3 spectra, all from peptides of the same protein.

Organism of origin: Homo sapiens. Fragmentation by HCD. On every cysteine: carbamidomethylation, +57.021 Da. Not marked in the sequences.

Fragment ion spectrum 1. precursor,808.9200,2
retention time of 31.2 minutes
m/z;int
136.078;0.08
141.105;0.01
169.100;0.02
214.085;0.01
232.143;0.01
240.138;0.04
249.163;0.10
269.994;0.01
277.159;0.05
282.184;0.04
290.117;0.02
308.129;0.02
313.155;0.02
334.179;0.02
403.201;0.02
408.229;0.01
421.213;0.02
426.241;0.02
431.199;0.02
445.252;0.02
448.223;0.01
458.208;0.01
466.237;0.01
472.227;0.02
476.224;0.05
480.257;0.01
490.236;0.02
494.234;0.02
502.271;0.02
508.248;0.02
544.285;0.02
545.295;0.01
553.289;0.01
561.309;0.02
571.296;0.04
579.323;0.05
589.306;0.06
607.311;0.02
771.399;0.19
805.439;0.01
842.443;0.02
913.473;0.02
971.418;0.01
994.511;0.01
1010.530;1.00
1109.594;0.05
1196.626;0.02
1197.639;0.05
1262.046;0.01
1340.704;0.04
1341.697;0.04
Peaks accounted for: imm. Y (136.078) | internal-PA-CO (141.105) | internal-PA (169.100) | y2 (232.143) | internal-PAA (240.138) | a2 (249.163) | b2 (277.159) | internal-YGS-H2O (290.117) | internal-YGS (308.129) | b3 (334.179) | b4-H2O (403.201) | internal-PAAPA (408.229) | b4 (421.213) | b5-H2O (490.236) | b5 (508.248) | a6 (579.323) | b6-H2O (589.306) | b6 (607.311) | y7 (771.399) | y8 (842.443) | y9 (913.473) | y10 (1010.530) | y11 (1109.594) | y12 (1196.626) | y14 (1340.704) | y14 13C (1341.697)
Top candidate: LYGSSVPAAPAAYHGR (high)

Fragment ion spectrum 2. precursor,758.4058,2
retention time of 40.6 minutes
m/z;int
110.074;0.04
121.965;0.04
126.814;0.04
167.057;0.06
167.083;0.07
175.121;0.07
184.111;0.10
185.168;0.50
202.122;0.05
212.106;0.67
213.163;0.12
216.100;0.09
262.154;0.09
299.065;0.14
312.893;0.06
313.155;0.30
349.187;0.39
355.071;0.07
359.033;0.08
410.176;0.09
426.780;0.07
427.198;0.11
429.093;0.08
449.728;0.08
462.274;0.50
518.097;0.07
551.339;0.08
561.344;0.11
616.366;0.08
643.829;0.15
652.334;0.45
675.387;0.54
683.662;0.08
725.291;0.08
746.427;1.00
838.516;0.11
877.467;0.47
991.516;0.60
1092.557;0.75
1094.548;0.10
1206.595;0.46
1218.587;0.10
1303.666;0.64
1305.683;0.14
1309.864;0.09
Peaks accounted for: y1 (175.121) | internal-PN-CO (184.111) | a2 (185.168) | internal-PN (212.106) | b2 (213.163) | internal-NT (216.100) | y2 (262.154) | internal-PNT (313.155) | y3 (349.187) | internal-PNTN (427.198) | y4 (462.274) | y5 (561.344) | y12-NH3(2+) (643.829) | y12(2+) (652.334) | y6 (675.387) | y7 (746.427) | y8 (877.467) | y9 (991.516) | y10 (1092.557) | y11 (1206.595) | y12 (1303.666)
Top candidate: VLPNTNMANVLSSR (high)

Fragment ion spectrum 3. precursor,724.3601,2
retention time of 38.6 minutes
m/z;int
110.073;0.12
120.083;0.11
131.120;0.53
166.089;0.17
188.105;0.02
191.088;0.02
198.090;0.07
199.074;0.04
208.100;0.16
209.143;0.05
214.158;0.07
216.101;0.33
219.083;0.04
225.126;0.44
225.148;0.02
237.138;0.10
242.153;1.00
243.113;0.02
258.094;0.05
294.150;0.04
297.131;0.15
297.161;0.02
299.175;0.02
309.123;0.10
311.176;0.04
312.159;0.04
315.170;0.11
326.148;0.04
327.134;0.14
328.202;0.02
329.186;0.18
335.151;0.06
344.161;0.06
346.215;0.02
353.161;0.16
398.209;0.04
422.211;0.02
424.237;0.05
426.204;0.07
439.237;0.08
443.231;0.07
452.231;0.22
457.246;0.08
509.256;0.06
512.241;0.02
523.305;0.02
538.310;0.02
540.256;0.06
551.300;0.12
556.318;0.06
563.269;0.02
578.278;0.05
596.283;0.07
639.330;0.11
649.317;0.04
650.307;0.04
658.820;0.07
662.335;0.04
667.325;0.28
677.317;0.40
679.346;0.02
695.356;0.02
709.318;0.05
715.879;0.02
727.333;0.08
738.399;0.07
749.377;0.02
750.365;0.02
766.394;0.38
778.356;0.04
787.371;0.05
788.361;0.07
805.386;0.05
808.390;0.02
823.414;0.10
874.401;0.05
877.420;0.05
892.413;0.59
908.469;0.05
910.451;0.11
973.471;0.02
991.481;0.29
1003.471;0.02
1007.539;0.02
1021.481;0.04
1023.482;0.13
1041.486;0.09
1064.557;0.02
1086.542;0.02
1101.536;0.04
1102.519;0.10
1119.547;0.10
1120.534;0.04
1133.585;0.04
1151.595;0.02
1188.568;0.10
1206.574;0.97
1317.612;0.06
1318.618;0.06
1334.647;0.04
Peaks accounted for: imm. H (110.073) | imm. F (120.083) | y1 (166.089) | internal-QS-CO (188.105) | internal-SM-CO (191.088) | internal-QS-H2O (198.090) | internal-HV-CO (209.143) | a2 (214.158) | internal-QS (216.101) | internal-SM (219.083) | b2-NH3 (225.126) | internal-HV (237.138) | b2 (242.153) | y2 (297.131) | internal-SQV-H2O (297.161) | b3-H2O (311.176) | b3-NH3 (312.159) | internal-SQV (315.170) | internal-QSQ-H2O (326.148) | b3 (329.186) | internal-SQH-H2O (335.151) | internal-QSQ (344.161) | internal-SQH (353.161) | b4-H2O (439.237) | internal-QSQV (443.231) | internal-VSQH (452.231) | b4 (457.246) | b5-H2O (538.310) | y5 (540.256) | b5 (556.318) | y12-H2O(2+) (658.820) | y6 (677.317) | y7-H2O (787.371) | y7 (805.386) | y8-H2O (874.401) | y8 (892.413) | b8 (908.469) | y9-H2O (973.471) | y9 (991.481) | b9 (1007.539) | b10 (1064.557) | y10-H2O (1101.536) | y10-NH3 (1102.519) | y10 (1119.547) | b11-H2O (1133.585) | b11 (1151.595) | y11-H2O (1188.568) | y11 (1206.574) | y12-NH3 (1317.612) | y12-NH3 13C (1318.618) | y12 (1334.647)
Top candidate: IQSQVSQHVGSMF (high)

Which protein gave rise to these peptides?
Sterile alpha motif domain-containing protein 7 (SAMD7, Q7Z3H4).

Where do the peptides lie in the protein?
VLPNTNMANVLSSR (54-67), LYGSSVPAAPAAYHGR (127-142), IQSQVSQHVGSMF (381-393).

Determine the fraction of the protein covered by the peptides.
The covered part amounts to 43 of 446 residues (10%).